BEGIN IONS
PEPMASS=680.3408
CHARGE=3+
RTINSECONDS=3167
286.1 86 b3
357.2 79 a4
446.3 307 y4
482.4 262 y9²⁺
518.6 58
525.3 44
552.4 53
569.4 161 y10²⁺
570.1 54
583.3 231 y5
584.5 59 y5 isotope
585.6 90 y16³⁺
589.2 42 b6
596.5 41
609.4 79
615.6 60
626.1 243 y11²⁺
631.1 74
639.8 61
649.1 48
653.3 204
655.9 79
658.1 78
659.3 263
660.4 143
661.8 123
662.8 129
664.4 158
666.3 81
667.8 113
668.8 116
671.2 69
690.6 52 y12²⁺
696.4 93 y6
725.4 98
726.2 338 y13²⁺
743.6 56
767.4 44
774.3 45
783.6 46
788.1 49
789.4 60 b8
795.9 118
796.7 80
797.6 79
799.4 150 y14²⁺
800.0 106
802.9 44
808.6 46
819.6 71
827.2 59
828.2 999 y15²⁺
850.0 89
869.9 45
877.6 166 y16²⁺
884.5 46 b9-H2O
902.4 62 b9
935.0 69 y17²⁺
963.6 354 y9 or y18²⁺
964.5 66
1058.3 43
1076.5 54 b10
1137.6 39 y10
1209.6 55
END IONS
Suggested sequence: LGDVGM[+15.9949]AELC[+71.0371]PGLLHPSSR
Assignment confidence: 0.90
Mods: oxidation on M6 and propionamide on C10; Calculated mass: 2037.9976 Da; Mass error: +1.5 ppm; Share of listed intensity explained: 55%; Bonds covered: 12 of 18; Organism: Homo sapiens

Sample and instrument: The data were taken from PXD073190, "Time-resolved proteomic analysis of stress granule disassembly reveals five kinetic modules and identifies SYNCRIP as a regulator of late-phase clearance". The sample originates from Homo sapiens. Conditions of this sample: strain: HEK293T; material: stress granule cores (cells); genotype: Halo-FLAG-G3BP1 expression; treatment: sodium arsenite stress then recovery, VL1 UV crosslinking; dose: 300 µM arsenite, 30 min; extract: anti-FLAG immunoprecipitation of G3BP1-proximal proteins. Peptides were produced with trypsin as the protease. Spectra were recorded on LTQ Orbitrap using CID fragmentation. Low-resolution MS/MS; allow 0.5 m/z on fragment masses.